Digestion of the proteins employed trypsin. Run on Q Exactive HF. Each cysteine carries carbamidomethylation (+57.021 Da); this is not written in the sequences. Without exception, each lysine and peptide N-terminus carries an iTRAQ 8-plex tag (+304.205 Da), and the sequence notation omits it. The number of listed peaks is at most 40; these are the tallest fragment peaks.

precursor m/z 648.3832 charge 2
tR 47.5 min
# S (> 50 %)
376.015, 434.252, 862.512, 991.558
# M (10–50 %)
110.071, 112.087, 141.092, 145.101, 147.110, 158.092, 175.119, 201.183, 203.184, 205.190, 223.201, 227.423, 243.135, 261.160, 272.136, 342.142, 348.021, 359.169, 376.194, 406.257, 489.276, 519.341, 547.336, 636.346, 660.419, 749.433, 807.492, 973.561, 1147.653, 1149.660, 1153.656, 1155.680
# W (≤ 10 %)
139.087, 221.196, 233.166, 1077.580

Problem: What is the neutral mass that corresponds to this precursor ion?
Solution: Taking the proton mass 1.00728 off the m/z and then multiplying by 2 gives 1294.752 Da.

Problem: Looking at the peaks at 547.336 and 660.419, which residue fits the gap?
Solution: The separation is 113.083, consistent with leucine or isoleucine (L/I) at residue mass 113.084.

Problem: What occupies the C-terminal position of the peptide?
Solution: That is arginine (R).

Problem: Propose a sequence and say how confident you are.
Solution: ELLFLSNR (0.99)

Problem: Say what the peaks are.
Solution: immonium R-NH3 = 112.087; y1-NH3 = 158.092; y1 = 175.119; LF-CO internal = 233.166; LF internal = 261.160; y2-NH3 = 272.136; y3-NH3 = 359.169; y3 = 376.194; a1 = 406.257; b1 = 434.252; y4 = 489.276; a2 = 519.341; b2 = 547.336; y5 = 636.346; b3 = 660.419; y6 = 749.433; b4 = 807.492; y7 = 862.512

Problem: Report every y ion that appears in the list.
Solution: y1, y3, y4, y5, y6 and y7.

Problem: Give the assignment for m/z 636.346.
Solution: For m/z 636.346, the assignment is y5: the last 5 residues (FLSNR), charge 1+.

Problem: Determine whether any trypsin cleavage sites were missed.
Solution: None.

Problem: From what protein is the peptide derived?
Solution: Small ribosomal subunit protein mS29 (A0A8C2NB03), residues 459 to 466; it is shared, with other genes numbering 1.